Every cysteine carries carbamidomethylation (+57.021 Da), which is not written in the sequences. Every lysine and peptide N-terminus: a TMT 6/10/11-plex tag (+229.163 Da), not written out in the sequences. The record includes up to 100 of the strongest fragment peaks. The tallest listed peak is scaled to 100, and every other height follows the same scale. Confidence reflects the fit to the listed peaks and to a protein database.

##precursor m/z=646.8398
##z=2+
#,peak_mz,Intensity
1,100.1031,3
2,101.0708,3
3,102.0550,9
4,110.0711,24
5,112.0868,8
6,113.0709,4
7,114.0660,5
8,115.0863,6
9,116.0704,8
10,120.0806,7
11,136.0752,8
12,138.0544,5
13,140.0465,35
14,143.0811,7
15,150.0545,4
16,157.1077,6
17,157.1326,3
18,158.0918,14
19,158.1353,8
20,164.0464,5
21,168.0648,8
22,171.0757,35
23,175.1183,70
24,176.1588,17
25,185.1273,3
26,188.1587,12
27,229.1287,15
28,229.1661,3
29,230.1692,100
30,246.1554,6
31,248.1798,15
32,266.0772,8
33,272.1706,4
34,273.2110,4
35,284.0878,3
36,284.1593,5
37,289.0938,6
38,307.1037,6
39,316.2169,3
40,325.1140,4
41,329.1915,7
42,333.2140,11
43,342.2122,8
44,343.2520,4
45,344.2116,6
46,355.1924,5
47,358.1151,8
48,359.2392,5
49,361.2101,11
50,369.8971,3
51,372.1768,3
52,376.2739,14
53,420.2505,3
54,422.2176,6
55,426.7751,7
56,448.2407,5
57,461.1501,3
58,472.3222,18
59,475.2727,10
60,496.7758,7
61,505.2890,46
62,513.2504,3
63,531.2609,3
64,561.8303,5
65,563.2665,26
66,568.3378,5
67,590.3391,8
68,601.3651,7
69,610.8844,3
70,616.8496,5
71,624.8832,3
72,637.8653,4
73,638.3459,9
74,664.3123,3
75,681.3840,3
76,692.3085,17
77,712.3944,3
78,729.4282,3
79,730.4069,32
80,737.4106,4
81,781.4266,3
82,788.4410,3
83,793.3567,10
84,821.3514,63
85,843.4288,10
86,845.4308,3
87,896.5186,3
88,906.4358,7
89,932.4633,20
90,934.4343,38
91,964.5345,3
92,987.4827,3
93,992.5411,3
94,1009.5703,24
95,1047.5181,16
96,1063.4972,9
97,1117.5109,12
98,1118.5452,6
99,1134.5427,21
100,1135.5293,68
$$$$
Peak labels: 175.12 y1 +R | 246.16 y2 +A | 359.24 y3 +L | 472.32 y4 +I | 601.37 y5 +E | 730.41 y6 +E | 845.43 y7 +D | 932.46 y8 +S | 361.21 b1 +M | 448.24 b2 +S | 563.27 b3 +D | 692.31 b4 +E | 821.35 b5 +E | 934.43 b6 +I | 1047.52 b7 +L | 1118.55 b8 +A | 157.11 y1-H2O | 158.09 y1-NH3 | 229.13 y2-NH3 | 342.21 y3-NH3 | 712.39 y6-H2O | 333.21 a1 | 420.25 a2 | 664.31 a4 | 793.36 a5 | 906.44 a6 | 372.18 int. EEI | 461.15 int. SDEE | 102.06 Imm-E | 112.09 Imm-R-NH3 | 230.17 cleaved tag
Match: MSDEEILAR [0.99]
PTMs: only the fixed ones
Theoretical neutral mass: 1291.6645 Da
Share of listed intensity explained: 47%
Backbone bonds with an ion: 8 of 8
Organism: Nematostella vectensis
Observed mass: 1291.665 Da
Order taken from the database: none

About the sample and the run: The sample was taken from Nematostella vectensis. Sample conditions: material: decellularized mesoglea (extracellular matrix). Proteolysis: trypsin. Spectra were acquired on Q Exactive.